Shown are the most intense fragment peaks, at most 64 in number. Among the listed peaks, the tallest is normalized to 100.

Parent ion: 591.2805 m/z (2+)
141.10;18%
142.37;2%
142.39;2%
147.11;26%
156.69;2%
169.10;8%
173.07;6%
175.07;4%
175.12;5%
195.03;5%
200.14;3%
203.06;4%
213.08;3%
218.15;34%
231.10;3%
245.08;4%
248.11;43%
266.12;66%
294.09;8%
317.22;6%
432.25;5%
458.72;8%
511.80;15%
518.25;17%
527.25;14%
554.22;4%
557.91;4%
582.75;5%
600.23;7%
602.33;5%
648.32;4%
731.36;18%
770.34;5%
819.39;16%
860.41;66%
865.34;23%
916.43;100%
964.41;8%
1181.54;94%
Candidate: GAHPSGGADDVAK
ID confidence: secure, 99%
Modifications: none | Elemental formula: C48H76N16O19 | Monoisotopic mass: 1180.5473 Da | Mass error: -0.7 ppm | Protein's organism: Homo sapiens | Order not fixed by the main ion series: G1-A2, S5-D9
Labelled peaks: 147.11 -> y1 | 200.14 -> y2-H2O | 218.15 -> y2 | 248.11 -> b3-H2O | 266.12 -> b3 | 317.22 -> y3 | 432.25 -> y4 | 458.72 -> y10 2+ | 518.25 -> y11-H2O 2+ | 527.25 -> y11 2+ | 819.39 -> y9 | 865.34 -> b10 | 916.43 -> y10 | 964.41 -> b11

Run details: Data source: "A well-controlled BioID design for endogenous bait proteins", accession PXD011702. The origin of the sample is Homo sapiens. Sample conditions: strain: HCT116; material: cells; treatment: doxorubicin and biotin; dose: doxorubicin 1 µM; biotin 50 µM; time: 24 h; medium: McCoy's 5A with dialyzed FBS; extract: streptavidin enrichment of biotinylated proteins. The protein sample was treated with trypsin for digestion. Instrument | Q Exactive. The software merged each recognised isotope cluster into one peak at charge 1.